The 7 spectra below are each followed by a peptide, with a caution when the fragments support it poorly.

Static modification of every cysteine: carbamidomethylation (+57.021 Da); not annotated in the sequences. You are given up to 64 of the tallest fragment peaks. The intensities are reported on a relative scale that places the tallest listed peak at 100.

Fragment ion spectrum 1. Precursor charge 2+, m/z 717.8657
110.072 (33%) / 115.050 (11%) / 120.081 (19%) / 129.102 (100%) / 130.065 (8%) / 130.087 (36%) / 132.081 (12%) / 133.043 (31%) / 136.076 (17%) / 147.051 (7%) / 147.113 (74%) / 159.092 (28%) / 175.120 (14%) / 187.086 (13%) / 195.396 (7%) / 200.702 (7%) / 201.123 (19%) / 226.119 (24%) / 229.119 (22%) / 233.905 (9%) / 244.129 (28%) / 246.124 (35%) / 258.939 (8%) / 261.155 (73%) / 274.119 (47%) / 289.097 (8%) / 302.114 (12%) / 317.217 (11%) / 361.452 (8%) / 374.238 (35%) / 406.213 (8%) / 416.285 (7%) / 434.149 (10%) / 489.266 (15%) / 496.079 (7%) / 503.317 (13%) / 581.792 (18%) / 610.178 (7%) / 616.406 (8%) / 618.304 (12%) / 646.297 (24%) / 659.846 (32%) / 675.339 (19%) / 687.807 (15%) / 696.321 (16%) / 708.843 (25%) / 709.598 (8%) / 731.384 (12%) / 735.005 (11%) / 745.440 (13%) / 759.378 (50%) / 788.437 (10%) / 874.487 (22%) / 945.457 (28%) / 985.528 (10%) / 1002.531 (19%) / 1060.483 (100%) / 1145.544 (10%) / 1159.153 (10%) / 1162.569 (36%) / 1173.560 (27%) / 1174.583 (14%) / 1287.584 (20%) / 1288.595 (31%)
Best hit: DRTCIIWDLNK selected as M+1
P(correct): 99%
Runners-up: none close
PTMs: only the fixed ones
Formula: C62H100N18O19S
Share of listed intensity explained: 66%
Stretches of unproven order: T3-I5
Explained peaks: 129.102: y1-H2O; 130.087: y1-NH3; 133.043: Imm-C(cam); 147.113: y1; 159.092: Imm-W; 201.123: int DL-CO; 229.119: int DL; 244.129: y2-NH3; 246.124: int CI-CO; 261.155: y2; 274.119: int CI; 302.114: int WD; 374.238: y3; 489.266: y4; 581.792: y9++; 618.304: a5; 646.297: b5; 659.846: y10++; 675.339: y5; 708.843: precursor-NH3++; 731.384: a6; 759.378: b6; 788.437: y6; 945.457: b7; 1060.483: b8; 1145.544: y9-NH3; 1173.560: b9; 1174.583: b9 M+1

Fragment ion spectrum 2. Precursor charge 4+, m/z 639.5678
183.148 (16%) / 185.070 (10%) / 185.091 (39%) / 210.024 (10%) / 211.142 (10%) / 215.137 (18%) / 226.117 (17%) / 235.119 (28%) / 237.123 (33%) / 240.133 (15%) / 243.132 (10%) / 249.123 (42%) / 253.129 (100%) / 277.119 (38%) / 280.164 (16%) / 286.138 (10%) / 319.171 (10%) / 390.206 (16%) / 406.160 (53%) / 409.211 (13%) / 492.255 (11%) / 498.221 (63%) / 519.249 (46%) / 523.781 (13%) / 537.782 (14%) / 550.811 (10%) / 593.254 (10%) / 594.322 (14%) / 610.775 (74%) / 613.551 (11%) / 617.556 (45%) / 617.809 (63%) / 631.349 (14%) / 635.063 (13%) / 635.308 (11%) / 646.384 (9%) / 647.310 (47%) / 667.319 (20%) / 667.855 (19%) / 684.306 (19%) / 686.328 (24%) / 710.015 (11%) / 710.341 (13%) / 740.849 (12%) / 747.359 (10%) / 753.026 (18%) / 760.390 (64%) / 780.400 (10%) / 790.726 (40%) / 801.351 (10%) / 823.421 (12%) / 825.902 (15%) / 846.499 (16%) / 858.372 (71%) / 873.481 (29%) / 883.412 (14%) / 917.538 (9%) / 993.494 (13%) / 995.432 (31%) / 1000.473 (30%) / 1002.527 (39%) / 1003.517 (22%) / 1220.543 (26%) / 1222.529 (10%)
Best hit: unassigned

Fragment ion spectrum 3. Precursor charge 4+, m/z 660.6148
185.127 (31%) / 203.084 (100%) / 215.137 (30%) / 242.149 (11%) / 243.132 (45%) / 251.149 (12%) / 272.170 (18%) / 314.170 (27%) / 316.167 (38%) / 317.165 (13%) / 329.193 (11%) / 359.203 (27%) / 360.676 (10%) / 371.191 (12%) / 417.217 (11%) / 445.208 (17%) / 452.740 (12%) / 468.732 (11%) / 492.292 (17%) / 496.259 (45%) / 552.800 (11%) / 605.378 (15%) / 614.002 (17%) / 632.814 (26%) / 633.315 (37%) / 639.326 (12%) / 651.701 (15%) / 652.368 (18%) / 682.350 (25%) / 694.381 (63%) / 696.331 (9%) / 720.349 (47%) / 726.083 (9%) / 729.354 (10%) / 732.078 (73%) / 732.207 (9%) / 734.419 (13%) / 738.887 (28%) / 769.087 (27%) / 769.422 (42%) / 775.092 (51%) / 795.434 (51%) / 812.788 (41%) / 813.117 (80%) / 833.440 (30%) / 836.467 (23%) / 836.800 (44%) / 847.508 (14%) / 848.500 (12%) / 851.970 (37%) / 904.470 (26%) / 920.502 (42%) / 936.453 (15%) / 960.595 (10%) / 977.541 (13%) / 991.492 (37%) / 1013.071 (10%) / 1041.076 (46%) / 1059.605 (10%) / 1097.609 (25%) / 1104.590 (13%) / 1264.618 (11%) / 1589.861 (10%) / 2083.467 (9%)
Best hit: MALEIGALHLILVCLSALSHHSPR selected as M+1
P(correct): 99%
Runners-up: none close
PTMs: only the fixed ones
Formula: C117H196N34O31S2
Share of listed intensity explained: 82%
Stretches of unproven order: G6-A7, P23-R24
Explained peaks: 185.127: int AL; 203.084: b2; 215.137: int LE-CO; 242.149: int IGA; 243.132: int LE; 251.149: int LH; 272.170: y2; 314.170: int ALE; 316.167: b3; 317.165: y5++; 359.203: y3; 360.676: y6++; 371.191: int EIGA; 417.217: y7++; 445.208: b4; 452.740: y8++; 496.259: y4; 552.800: y10++; 614.002: y16+++; 632.814: y11++; 633.315: y5; 651.701: y17+++; 682.350: y12++; 694.381: y19+++; 720.349: y6; 732.078: y20+++; 738.887: y13++; 775.092: y21+++; 795.434: y14++; 812.788: y22+++; 813.117: y22+++ M+1; 833.440: y7; 836.467: y23+++; 836.800: y23+++ M+1; 851.970: y15++; 904.470: y8; 920.502: y16++; 991.492: y9; 1041.076: y19++; 1097.609: y20++; 1104.590: y10; 1264.618: y11; 1589.861: y14

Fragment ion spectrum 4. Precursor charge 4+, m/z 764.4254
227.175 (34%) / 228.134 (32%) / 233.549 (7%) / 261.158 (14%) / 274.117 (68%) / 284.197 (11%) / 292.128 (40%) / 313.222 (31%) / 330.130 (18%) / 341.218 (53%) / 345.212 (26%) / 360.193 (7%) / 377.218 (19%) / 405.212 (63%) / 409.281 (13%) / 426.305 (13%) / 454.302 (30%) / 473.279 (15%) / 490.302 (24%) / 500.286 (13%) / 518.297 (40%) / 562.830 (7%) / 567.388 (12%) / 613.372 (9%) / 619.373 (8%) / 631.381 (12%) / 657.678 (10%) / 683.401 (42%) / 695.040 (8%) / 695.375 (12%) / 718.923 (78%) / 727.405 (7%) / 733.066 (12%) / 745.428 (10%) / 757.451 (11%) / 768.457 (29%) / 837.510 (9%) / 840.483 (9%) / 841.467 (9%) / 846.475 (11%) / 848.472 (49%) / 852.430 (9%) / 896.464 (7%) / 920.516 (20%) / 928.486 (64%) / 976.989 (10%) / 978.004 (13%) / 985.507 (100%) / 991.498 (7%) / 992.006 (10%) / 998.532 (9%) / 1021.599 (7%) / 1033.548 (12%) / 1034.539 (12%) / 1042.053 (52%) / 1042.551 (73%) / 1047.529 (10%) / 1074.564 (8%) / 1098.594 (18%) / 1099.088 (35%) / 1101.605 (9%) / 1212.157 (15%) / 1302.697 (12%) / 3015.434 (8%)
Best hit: GSFLILGGLLLNCCVAGALMRPIGPKPTK selected as M+1
P(correct): 99%
Runners-up: none close
PTMs: only the fixed ones
Formula: C137H233N37O35S3
Share of listed intensity explained: 77%
Stretches of unproven order: G1-F3, G17-A18, M20-R21, P22-K26, P27-K29
Explained peaks: 227.175: int LI; 228.134: int LN; 261.158: int FL; 274.117: b3-H2O; 284.197: int ILG; 292.128: b3; 341.218: int LLN; 345.212: y3; 377.218: a4; 405.212: b4; 454.302: int LLLN; 490.302: a5; 500.286: b5-H2O; 518.297: b5; 562.830: y10++; 613.372: b6-H2O; 619.373: y11++; 631.381: b6; 683.401: y13++; 695.040: y19+++; 695.375: y19+++ M+1; 718.923: y14++; 745.428: b8; 768.457: y15++; 837.510: y8; 848.472: y16++; 928.486: y17++; 976.989: y18-NH3++; 985.507: y18++; 1042.053: y19++; 1042.551: y19++ M+1; 1098.594: y20++; 1099.088: y20++ M+1; 1212.157: y23++

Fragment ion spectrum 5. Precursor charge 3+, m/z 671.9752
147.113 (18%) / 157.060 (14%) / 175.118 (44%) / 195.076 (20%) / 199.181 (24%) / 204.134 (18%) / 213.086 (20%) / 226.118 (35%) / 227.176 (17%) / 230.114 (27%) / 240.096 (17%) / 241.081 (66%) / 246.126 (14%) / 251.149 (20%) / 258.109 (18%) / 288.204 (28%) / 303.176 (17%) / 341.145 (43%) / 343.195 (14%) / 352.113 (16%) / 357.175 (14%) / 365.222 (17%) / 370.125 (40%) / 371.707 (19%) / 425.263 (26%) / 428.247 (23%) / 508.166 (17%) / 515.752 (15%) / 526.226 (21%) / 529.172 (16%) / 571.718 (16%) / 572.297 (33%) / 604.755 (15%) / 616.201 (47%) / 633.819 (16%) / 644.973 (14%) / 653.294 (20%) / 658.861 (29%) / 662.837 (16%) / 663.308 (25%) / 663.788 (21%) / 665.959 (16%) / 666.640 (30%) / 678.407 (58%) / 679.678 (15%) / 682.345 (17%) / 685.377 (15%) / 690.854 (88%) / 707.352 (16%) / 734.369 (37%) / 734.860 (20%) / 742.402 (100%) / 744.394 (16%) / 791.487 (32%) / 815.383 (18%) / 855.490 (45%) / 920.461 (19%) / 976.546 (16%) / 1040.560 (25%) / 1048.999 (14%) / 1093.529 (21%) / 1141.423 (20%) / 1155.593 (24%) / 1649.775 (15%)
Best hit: QEECSPQDNALGLM[Oxidation]HLR
P(correct): 99%
Runners-up: none close
PTMs: oxidation on M14
Formula: C81H132N26O30S2
Share of listed intensity explained: 67%
Stretches of unproven order: Q1-E2, E3-C4, P6-Q7, N9-A10
Explained peaks: 175.118: y1; 226.118: int PQ; 230.114: a2; 240.096: b2-H2O; 241.081: b2-NH3; 251.149: int HL; 258.109: b2; 288.204: y2; 341.145: int PQD; 343.195: y5++; 370.125: b3-NH3; 371.707: y6++; 425.263: y3; 428.247: y7++; 526.226: int PQDNA; 529.172: b4-H2O; 572.297: y4; 616.201: b5-H2O; 633.819: y11-NH3++; 658.861: y12-CH4SO++; 665.959: precursor-H2O+++; 678.407: y6-CH4SO; 682.345: y12-NH3++; 685.377: y5; 690.854: y12++; 734.369: y13++; 734.860: y13++ M+1; 742.402: y6; 791.487: y7-CH4SO; 855.490: y7; 1040.560: y9; 1141.423: b10-H2O; 1155.593: y10

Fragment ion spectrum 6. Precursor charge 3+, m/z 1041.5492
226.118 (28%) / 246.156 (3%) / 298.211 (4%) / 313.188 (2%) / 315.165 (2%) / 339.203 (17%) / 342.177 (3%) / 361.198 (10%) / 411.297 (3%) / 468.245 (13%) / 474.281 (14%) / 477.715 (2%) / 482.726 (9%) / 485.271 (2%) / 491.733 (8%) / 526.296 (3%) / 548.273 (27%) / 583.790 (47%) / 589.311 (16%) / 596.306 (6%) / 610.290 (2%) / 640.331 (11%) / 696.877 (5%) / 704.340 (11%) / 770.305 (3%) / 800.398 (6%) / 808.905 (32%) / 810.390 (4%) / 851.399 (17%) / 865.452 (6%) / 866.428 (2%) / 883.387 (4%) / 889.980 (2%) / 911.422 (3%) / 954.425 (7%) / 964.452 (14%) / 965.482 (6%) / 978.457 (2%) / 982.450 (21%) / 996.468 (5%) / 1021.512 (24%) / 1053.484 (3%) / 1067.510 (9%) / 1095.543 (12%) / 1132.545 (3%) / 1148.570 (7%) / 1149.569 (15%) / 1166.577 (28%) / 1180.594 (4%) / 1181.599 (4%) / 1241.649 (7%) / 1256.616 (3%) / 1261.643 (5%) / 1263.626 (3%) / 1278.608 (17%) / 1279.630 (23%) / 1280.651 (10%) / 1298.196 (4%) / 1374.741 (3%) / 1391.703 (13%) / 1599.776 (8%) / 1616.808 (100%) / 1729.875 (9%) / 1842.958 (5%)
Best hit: VISM[Oxidation]YAETAIALLLPQLEQGLFDDLWR selected as M+1
P(correct): 99%
Runners-up: none close
PTMs: oxidation on M4
Formula: C144H225N33O42S
Share of listed intensity explained: 70%
Stretches of unproven order: V1-Y5, A6-T8, P15-Q16, G20-L21, W26-R27
Explained peaks: 226.118: int PQ; 298.211: int IAL; 339.203: int LPQ; 361.198: y2; 411.297: int IALL; 468.245: int PQLE; 474.281: y3; 589.311: y4; 596.306: int PQLEQ; 610.290: b5; 704.340: y5; 800.398: y13-NH3++; 808.905: y13++; 851.399: y6; 865.452: y14++; 911.422: b8; 982.450: b9; 1021.512: y8; 1095.543: b10; 1132.545: y9-NH3; 1148.570: b11-H2O; 1149.569: y9; 1166.577: b11; 1261.643: b12-H2O; 1278.608: y10; 1279.630: y10 M+1; 1280.651: y10 M+2; 1374.741: b13-H2O; 1391.703: y11; 1599.776: y13-NH3; 1616.808: y13; 1729.875: y14; 1842.958: y15

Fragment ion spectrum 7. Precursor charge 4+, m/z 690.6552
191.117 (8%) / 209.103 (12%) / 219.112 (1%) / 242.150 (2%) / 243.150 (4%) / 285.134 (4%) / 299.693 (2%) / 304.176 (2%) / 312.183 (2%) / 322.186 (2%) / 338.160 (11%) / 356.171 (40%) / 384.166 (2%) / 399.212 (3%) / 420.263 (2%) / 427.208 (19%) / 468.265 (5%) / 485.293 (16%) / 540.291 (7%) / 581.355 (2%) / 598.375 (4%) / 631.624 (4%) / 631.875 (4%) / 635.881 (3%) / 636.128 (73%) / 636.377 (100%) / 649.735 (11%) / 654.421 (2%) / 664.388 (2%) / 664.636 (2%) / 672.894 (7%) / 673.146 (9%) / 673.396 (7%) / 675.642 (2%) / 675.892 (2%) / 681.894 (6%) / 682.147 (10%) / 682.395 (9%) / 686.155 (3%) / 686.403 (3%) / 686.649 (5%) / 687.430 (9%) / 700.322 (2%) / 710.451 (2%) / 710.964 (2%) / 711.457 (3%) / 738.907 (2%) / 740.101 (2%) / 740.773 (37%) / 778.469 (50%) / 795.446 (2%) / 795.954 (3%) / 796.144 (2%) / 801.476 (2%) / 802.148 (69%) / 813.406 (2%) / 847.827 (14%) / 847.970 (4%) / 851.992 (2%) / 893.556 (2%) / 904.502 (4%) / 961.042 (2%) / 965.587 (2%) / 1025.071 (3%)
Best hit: AFHALCLGSGGLRLALGLLQLLPGRR
P(correct): 99%
Runners-up: none close
PTMs: only the fixed ones
Formula: C124H211N39O30S
Share of listed intensity explained: 89%
Stretches of unproven order: G8-L18, P23-R26
Explained peaks: 191.117: a2; 209.103: int HA; 219.112: b2; 242.150: int LQ; 243.150: y4++; 285.134: int FH; 299.693: y5++; 322.186: int HAL; 338.160: b3-H2O; 356.171: b3; 399.212: a4; 420.263: y7++; 427.208: b4; 468.265: y4-NH3; 485.293: y4; 540.291: b5; 581.355: y5-NH3; 598.375: y5; 636.128: y24++++; 636.377: y24++++ M+1; 649.735: y19+++; 672.894: y25++++; 673.146: y25++++ M+1; 673.396: y25++++ M+2; 686.155: precursor-H2O++++; 686.403: precursor-NH3++++; 686.649: precursor-NH3++++ M+1; 687.430: y20+++; 700.322: b6; 711.457: y6; 740.773: y21+++; 778.469: y22+++; 802.148: y23+++; 813.406: b7; 847.827: y24+++; 893.556: y17-NH3++; 904.502: b18++; 961.042: b19++; 965.587: y19-NH3++; 1025.071: b20++

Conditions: The analysed material came from Homo sapiens. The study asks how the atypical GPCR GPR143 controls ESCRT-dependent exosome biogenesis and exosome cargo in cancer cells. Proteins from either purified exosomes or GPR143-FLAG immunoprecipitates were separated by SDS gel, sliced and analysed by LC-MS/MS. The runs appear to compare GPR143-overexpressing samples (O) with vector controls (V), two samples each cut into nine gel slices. Instrument of acquisition: Q Exactive.